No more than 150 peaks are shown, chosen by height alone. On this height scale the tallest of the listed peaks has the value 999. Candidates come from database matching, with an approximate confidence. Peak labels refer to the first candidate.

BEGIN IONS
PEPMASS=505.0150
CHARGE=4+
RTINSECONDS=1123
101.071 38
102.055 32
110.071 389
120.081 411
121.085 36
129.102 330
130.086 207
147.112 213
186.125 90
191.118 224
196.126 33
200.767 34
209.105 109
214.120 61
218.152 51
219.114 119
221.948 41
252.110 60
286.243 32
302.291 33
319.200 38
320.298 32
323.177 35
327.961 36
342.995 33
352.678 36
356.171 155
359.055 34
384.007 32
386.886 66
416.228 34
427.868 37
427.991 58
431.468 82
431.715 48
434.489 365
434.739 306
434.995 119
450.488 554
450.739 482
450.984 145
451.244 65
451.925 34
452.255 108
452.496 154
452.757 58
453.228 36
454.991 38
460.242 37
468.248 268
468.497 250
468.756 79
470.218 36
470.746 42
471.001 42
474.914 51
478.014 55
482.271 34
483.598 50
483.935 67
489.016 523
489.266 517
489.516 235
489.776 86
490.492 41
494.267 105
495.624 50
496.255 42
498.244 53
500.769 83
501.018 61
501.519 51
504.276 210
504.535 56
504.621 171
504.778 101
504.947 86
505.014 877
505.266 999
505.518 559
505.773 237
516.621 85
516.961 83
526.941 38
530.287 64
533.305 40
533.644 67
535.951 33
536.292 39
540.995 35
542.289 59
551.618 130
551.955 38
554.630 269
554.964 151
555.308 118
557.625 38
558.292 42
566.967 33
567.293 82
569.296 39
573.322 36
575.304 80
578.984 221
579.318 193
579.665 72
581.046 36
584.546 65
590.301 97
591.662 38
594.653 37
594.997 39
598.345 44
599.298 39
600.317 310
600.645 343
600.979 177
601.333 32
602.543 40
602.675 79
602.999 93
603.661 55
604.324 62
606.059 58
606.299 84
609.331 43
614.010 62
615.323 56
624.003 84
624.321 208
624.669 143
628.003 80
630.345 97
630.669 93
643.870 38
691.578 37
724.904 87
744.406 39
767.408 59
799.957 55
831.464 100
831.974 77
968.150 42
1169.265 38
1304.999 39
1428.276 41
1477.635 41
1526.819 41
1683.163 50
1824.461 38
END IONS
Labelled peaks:
- 147.112: y1 +K
- 218.152: y2 +A
- 319.200: y3 +T
- 724.904: y13^2+
- 483.598: y13^3+
- 516.621: y14^3+ +V
- 554.630: y15^3+ +N
- 416.228: y15^4+
- 600.317: y16^3+ +H
- 450.488: y16^4+
- 624.003: y17^3+ +A
- 468.248: y17^4+
- 219.114: b2 +FA
- 356.171: b3 +H
- 470.218: b4 +N
- 569.296: b5 +V
- 566.967: b15^3+
- 624.321: b17^3+ +TA
- 129.102: y1-H2O
- 130.086: y1-NH3
- 209.105: y4-NH3^2+
- 191.118: a2
- 489.016: parent-CH4SO^4+
- 500.769: parent-NH3^4+
- 110.071: imm(H)
- 120.081: imm(F)
- 121.085: imm(F) 13C
- 450.739: y16^4+ 13C
- 468.497: y17^4+ 13C
- 483.935: y13^3+ 13C
- 489.266: parent-CH4SO^4+ 13C
- 489.516: parent-CH4SO^4+ 13C2
- 501.018: parent-NH3^4+ 13C
- 554.964: y15^3+ 13C
Possible identities:
- FAHNVVTM(ox)RAVNRADTAK [highly likely]
PTMs: oxidation on M8; Calculated monoisotopic mass: 2016.0323 Da; Mass error: -0.7 ppm; Share of listed intensity explained: 39%; Bonds covered: 8 of 17; Precursor neutral mass: 2016.031 Da; Residues the ladder does not order: V6-D15

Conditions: Sample from Homo sapiens. The proteins underwent trypsin digestion. Fragmentation technique: HCD.